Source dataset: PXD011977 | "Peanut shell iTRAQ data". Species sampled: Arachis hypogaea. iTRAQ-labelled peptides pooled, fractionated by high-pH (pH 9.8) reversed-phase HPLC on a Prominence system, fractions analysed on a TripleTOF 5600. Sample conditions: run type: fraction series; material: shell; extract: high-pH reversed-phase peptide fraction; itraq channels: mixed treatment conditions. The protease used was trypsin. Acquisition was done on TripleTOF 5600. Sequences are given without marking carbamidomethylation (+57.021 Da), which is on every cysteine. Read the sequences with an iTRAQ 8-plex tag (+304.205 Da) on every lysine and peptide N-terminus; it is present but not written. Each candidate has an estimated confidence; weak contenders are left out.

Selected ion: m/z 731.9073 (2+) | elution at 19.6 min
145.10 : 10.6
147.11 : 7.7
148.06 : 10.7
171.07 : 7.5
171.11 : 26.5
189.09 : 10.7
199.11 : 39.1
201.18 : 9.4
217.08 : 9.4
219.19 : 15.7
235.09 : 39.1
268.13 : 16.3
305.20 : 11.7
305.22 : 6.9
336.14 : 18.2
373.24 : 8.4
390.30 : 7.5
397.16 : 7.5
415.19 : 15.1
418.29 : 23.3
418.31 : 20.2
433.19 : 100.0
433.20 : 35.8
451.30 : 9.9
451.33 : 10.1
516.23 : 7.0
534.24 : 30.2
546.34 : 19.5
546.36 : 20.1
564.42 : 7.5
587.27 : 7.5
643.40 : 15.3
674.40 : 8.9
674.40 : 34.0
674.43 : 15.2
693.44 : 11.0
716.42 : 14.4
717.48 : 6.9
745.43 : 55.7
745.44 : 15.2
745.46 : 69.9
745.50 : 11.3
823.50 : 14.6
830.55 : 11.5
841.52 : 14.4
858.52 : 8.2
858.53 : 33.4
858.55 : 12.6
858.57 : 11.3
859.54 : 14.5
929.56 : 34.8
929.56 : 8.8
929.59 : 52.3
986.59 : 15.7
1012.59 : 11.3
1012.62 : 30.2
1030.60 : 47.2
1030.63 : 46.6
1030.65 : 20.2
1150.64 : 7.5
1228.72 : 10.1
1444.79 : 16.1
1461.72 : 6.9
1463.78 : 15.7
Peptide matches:
#1 IQQAIATPTSE: 99%
Precursor error: +1.3 ppm; Matched intensity: 47%; Backbone bonds with an ion: 10 of 10; Order taken from the database: none
Annotation: 148.06: y1+; 235.09: y2+; 336.14: y3+; 433.19: y4+; 534.24: y5+; 418.29: b1+; 546.36: b2+; 674.43: b3+; 745.46: b4+; 858.53: b5+; 929.56: b6+; 1030.63: b7+; 1228.72: b9+; 217.08: y2-H2O+; 415.19: y4-H2O+; 516.23: y5-H2O+; 587.27: y6-H2O+; 841.52: b5-NH3+; 1012.62: b7-H2O+; 390.30: a1+; 171.07: internal-TS-H2O; 171.11: internal-TP-CO; 189.09: internal-TS; 199.11: internal-TP